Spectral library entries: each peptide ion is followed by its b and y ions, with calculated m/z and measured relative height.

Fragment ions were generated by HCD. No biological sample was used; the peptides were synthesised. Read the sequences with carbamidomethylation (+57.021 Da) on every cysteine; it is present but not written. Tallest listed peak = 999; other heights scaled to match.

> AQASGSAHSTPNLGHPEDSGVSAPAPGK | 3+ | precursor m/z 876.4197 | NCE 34
Mz 147.113 height 277 id y1+
Mz 200.103 height 242 id b2+
Mz 204.134 height 166 id y2+
Mz 271.140 height 84 id b3+
Mz 301.187 height 999 id y3+
Mz 469.277 height 295 id y5+
Mz 555.252 height 95 id b12++
Mz 627.346 height 64 id y7+
Mz 710.322 height 150 id b8+
Mz 879.396 height 294 id b18++
Mz 898.401 height 130 id b10+
Mz 985.495 height 210 id y11+
Mz 1109.497 height 125 id b12+
Mz 1114.537 height 286 id y12+
Mz 1211.590 height 353 id y13+
Mz 1279.603 height 152 id b14+
Mz 1416.661 height 155 id b15+

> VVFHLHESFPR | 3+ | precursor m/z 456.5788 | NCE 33
Mz 175.119 height 653 id y1+
Mz 199.144 height 200 id b2+
Mz 272.172 height 209 id y2+
Mz 386.690 height 150 id y6++
Mz 443.233 height 150 id y7++
Mz 506.272 height 410 id y4+
Mz 511.762 height 283 id y8++
Mz 585.296 height 345 id y9++
Mz 635.315 height 514 id y5+
Mz 772.374 height 999 id y6+
Mz 885.458 height 699 id y7+

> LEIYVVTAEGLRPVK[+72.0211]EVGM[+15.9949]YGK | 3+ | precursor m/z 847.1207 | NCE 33
Mz 147.113 height 82 id y1+
Mz 204.134 height 173 id y2+
Mz 243.134 height 999 id b2+
Mz 356.218 height 294 id b3+
Mz 367.198 height 224 id y3+
Mz 514.233 height 14 id y4+
Mz 519.281 height 80 id b4+
Mz 571.254 height 121 id y5+
Mz 618.350 height 46 id b5+
Mz 670.323 height 55 id y6+
Mz 676.356 height 40 id y11++
Mz 761.408 height 121 id y13++
Mz 799.365 height 40 id y7+
Mz 825.930 height 75 id y14++
Mz 861.448 height 133 id y15++
Mz 911.972 height 274 id y16++
Mz 961.506 height 321 id y17++
Mz 1011.040 height 243 id y18++
Mz 1092.572 height 225 id y19++
Mz 1149.114 height 75 id y20++
Mz 1168.614 height 31 id b20++
Mz 1195.603 height 65 id y10+
Mz 1464.788 height 37 id y12+

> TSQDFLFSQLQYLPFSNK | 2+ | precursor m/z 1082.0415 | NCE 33
Mz 147.113 height 28 id y1+
Mz 189.087 height 20 id b2+
Mz 261.156 height 75 id y2+
Mz 317.146 height 24 id b3+
Mz 348.188 height 177 id y3+
Mz 432.173 height 101 id b4+
Mz 495.256 height 74 id y4+
Mz 579.241 height 45 id b5+
Mz 592.309 height 999 id y5+
Mz 692.325 height 41 id b6+
Mz 705.393 height 170 id y6+
Mz 839.393 height 28 id b7+
Mz 868.456 height 101 id y7+
Mz 926.425 height 11 id b8+
Mz 996.515 height 60 id y8+
Mz 1054.484 height 10 id b9+
Mz 1109.599 height 73 id y9+
Mz 1167.568 height 16 id b10+
Mz 1237.658 height 31 id y10+
Mz 1295.627 height 8 id b11+
Mz 1324.690 height 133 id y11+
Mz 1458.690 height 10 id b12+
Mz 1471.758 height 117 id y12+
Mz 1584.842 height 39 id y13+
Mz 1731.911 height 13 id y14+
Mz 1846.937 height 7 id y15+

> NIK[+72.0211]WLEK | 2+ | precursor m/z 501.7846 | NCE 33
Mz 147.113 height 294 id y1+
Mz 228.134 height 126 id b2+
Mz 276.155 height 228 id y2+
Mz 389.239 height 290 id y3+
Mz 428.250 height 116 id b3+
Mz 444.763 height 60 id y6++
Mz 575.319 height 406 id y4+
Mz 775.435 height 999 id y5+
Mz 888.519 height 97 id y6+